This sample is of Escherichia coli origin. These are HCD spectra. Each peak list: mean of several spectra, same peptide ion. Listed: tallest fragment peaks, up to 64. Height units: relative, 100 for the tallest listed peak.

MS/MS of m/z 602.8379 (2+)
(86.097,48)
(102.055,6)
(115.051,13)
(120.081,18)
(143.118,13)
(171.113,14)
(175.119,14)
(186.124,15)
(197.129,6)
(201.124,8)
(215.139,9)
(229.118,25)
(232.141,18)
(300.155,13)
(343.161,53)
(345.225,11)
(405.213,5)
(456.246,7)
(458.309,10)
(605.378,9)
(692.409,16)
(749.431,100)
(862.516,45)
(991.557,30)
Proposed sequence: (carb)-AVEIGSFLLGR, probability 0.99
PTMs: carbamylation on the N-terminus | Chemical formula: C54H89N15O16 | Calculated monoisotopic mass: 1203.6612 Da | Bond coverage: 10 of 10 | Protein match: Tryptophanase (tnaA, P0A853) | Protein positions: 393-403 | Taxon: Escherichia coli | Residues the ladder does not order: none
Annotation:
- 175.119: y1
- 232.141: y2
- 345.225: y3
- 458.309: y4
- 605.378: y5
- 692.409: y6
- 749.431: y7
- 862.516: y8
- 991.557: y9
- 115.051: b1
- 343.161: b3
- 456.246: b4
- 186.124: a2
- 143.118: internal-IG-CO
- 171.113: internal-IG
- 201.124: internal-VE-CO
- 229.118: internal-VE
- 300.155: internal-EIG
- 405.213: internal-IGSF
- 86.097: immonium L/I
- 102.055: immonium E
- 120.081: immonium F